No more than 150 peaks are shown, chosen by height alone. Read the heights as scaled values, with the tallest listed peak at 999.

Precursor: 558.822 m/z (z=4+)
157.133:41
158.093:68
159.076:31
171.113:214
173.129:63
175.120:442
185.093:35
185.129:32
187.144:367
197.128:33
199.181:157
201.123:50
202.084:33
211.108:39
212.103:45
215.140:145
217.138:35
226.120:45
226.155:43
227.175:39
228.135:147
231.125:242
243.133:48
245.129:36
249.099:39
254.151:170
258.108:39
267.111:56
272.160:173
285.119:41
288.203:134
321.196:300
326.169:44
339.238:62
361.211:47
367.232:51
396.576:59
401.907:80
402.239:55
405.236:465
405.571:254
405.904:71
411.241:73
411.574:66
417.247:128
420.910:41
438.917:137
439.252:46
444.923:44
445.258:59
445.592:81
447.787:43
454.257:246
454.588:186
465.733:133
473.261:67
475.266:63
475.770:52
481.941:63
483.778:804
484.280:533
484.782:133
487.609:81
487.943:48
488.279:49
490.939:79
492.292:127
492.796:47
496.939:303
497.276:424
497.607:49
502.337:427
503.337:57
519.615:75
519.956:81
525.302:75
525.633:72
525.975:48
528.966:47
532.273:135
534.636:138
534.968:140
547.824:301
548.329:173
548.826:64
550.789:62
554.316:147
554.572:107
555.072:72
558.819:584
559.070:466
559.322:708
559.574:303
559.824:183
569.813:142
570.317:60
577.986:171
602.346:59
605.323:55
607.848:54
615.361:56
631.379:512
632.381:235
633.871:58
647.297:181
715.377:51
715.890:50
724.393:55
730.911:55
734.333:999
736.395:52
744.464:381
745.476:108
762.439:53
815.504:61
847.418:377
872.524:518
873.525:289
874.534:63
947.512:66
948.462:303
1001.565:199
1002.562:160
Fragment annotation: 175.120 = y1; 288.203 = y2; 502.337 = y4; 631.379 = y5; 744.464 = y6; 815.504 = y7; 872.524 = y8; 1001.565 = y9; 569.813 = y10²⁺; 633.871 = y11²⁺; 602.346 = y16³⁺; 158.093 = b3²⁺; 321.196 = b6²⁺; 483.778 = b9²⁺; 547.824 = b10²⁺; 411.241 = b11³⁺; 454.257 = b12³⁺; 473.261 = b13³⁺; 496.939 = b14³⁺; 534.636 = b15³⁺; 361.211 = b7-NH3²⁺; 475.266 = b9-NH3²⁺; 607.848 = b11-NH3²⁺; 736.395 = b14-NH3²⁺; 554.316 = precursor-H2O⁴⁺; 554.572 = precursor-NH3⁴⁺; 558.819 = precursor⁴⁺; 157.133 = internal AL-CO; 159.076 = internal SA; 171.113 = internal LG; 185.129 = internal AL; 187.144 = internal TL-CO; 197.128 = internal TL-H2O; 199.181 = internal LL-CO; 215.140 = internal TL; 227.175 = internal LL; 243.133 = internal LE; 249.099 = internal HE-H2O; 254.151 = internal SAL-H2O; 258.108 = internal EGA; 267.111 = internal HE; 272.160 = internal SAL; 326.169 = internal PLD; 411.574 = b11³⁺+i; 454.588 = b12³⁺+i; 475.770 = b9-NH3²⁺+i; 484.280 = b9²⁺+i; 484.782 = b9²⁺+2i; 497.276 = b14³⁺+i; 497.607 = b14³⁺+2i; 503.337 = y4+i; 534.968 = b15³⁺+i; 548.329 = b10²⁺+i; 548.826 = b10²⁺+2i; 559.070 = precursor⁴⁺+i; 559.322 = precursor⁴⁺+2i; 559.574 = precursor⁴⁺+3i; 570.317 = y10²⁺+i; 632.381 = y5+i; 873.525 = y8+i; 874.534 = y8+2i; 1002.562 = y9+i
ID: RSALGRPLDKHEGALETLLR 99%
PTMs: none
Calculated mass: 2231.2498 Da
Explained intensity: 65%
Bonds covered: 13 of 19
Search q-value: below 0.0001
Protein's organism: Mus musculus
Observed mass: 2231.259 Da

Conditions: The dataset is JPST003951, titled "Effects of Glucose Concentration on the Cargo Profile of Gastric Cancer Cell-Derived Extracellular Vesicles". In terms of species, the sample is from Mus musculus. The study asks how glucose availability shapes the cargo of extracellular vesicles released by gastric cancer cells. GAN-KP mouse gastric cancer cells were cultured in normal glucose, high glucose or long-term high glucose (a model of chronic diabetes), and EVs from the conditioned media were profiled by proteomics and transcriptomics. The sample: strain: GAN-KP gastric cancer cells; material: extracellular vesicles from conditioned medium. Digest: trypsin. The spectra were recorded on Q Exactive.